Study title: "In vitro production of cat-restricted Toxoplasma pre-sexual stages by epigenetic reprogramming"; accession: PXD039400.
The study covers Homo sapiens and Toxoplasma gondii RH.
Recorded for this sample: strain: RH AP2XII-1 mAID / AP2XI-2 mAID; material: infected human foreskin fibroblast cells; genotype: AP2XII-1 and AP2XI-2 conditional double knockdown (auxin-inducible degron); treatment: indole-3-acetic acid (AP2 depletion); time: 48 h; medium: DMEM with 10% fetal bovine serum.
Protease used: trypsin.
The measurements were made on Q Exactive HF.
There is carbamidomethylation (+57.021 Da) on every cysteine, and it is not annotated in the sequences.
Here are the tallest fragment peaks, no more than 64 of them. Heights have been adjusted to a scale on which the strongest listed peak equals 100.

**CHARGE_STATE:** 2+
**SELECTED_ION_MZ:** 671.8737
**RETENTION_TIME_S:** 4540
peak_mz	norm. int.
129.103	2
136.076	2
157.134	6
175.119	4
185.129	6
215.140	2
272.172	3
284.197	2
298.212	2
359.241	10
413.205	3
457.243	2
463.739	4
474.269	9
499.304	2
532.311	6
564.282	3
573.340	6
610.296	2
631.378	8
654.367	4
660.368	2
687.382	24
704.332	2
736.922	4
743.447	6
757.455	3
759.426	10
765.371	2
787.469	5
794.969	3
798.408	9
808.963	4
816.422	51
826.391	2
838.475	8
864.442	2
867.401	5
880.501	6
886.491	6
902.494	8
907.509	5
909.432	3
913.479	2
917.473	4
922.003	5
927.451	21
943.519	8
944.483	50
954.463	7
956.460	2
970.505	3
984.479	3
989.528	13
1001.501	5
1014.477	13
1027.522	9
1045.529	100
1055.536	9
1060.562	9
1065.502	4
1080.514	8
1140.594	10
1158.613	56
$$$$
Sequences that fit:
1) AILTQENVDAIR, very high
Modified residues: none; Formula: C57H99N17O20; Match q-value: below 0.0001; Residues whose order the peaks leave open: A1-I2
Explained peaks: 157.134 -> a2 | 175.119 -> y1 | 185.129 -> b2 | 215.140 -> internal-LT | 298.212 -> b3 | 359.241 -> y3 | 457.243 -> y4-NH3 | 463.739 -> y8-H2O++ | 474.269 -> y4 | 573.340 -> y5 | 687.382 -> y6 | 798.408 -> y7-H2O | 816.422 -> y7 | 927.451 -> y8-NH3 | 944.483 -> y8 | 1027.522 -> y9-H2O | 1045.529 -> y9 | 1055.536 -> b10 | 1140.594 -> y10-H2O | 1158.613 -> y10